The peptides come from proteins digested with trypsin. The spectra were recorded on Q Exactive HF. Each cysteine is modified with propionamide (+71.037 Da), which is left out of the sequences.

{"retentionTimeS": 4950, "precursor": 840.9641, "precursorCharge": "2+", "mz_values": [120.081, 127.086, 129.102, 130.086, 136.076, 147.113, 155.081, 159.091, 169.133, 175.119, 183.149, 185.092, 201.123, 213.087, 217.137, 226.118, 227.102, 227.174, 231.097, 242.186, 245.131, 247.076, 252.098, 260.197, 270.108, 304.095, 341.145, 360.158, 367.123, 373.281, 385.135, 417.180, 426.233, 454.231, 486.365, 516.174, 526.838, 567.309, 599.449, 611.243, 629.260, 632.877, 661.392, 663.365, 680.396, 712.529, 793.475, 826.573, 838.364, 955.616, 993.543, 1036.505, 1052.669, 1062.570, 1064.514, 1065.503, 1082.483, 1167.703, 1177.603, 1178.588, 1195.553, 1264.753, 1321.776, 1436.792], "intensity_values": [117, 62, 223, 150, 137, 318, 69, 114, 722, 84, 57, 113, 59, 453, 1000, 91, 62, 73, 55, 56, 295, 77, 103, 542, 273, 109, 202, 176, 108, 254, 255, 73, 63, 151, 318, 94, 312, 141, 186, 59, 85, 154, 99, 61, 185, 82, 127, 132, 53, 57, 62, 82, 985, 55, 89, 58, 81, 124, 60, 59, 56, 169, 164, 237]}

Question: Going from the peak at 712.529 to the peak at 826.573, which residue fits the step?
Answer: The match is asparagine (N): gap 114.044, residue mass 114.043.

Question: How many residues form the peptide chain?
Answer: Peptide length = 15 residues.

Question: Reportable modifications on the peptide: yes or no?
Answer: No, none to report.

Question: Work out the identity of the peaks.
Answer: 147.113 -> y(1) +K, 260.197 -> y(2) +L, 373.281 -> y(3) +I, 486.365 -> y(4) +L, 599.449 -> y(5) +I, 712.529 -> y(6) +I, 826.573 -> y(7) +N, 955.616 -> y(8) +E, 1052.669 -> y(9) +P, 526.838 -> y(9)++, 1167.703 -> y(10) +D, 1264.753 -> y(11) +P, 632.877 -> y(11)++, 1321.776 -> y(12) +G, 661.392 -> y(12)++, 1436.792 -> y(13) +D, 245.131 -> b(2) +IM, 360.158 -> b(3) +D, 417.180 -> b(4) +G, 629.260 -> b(6) +PD, 1082.483 -> b(10), 129.102 -> y(1)-H2O, 130.086 -> y(1)-NH3, 242.186 -> y(2)-H2O, 611.243 -> b(6)-H2O, 217.137 -> a(2), 127.086 -> int. GP-CO, 155.081 -> int. GP, 185.092 -> int. PD-CO, 213.087 -> int. PD, 227.102 -> int. PE, 227.174 -> int. II, 247.076 -> int. MD, 270.108 -> int. DGP, 304.095 -> int. MDG, 341.145 -> int. PEN, 385.135 -> int. DGPD, 454.231 -> int. PENI, 680.396 -> int. PENIIL

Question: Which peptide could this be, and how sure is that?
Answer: IMDGPDPENIILILK (confidence 0.99)

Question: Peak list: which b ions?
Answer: b2, b3, b4, b6 and b10.

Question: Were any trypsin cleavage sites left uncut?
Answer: No, none.

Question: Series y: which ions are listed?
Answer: y1, y2, y3, y4, y5, y6, y7, y8, y9, y10, y11, y12 and y13.

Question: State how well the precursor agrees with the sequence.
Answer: The calculated m/z is 840.9657, so the error is -1.9 ppm.